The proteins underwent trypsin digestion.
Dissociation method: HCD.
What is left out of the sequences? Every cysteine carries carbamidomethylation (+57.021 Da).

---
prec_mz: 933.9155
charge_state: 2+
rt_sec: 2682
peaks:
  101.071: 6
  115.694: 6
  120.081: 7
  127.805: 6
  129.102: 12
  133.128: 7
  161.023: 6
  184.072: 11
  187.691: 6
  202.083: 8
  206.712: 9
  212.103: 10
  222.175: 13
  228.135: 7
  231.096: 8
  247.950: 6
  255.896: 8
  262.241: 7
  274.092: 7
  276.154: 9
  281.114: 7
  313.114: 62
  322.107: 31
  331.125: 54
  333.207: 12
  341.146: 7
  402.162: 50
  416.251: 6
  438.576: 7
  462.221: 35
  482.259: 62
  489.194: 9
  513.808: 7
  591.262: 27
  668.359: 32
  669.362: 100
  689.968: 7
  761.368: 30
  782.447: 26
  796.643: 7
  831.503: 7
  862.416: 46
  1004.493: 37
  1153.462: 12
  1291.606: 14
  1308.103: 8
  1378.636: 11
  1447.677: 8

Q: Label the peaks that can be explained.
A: 276.154 y2, 462.221 y4, 591.262 y5, 761.368 y7, 862.416 y8, 1004.493 y10, 1291.606 y13, 1378.636 y14, 202.083 b2, 331.125 b3, 402.162 b4, 489.194 b5, 129.102 y1-H2O, 184.072 b2-H2O, 313.114 b3-H2O, 231.096 int. TE

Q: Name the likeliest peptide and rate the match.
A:
1. (carb)-GTEASSGTEAATGLEGEEK 99%

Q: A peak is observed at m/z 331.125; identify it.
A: The identity of the m/z 331.125 peak is b3: the first 3 residues (GTE), charge 1+.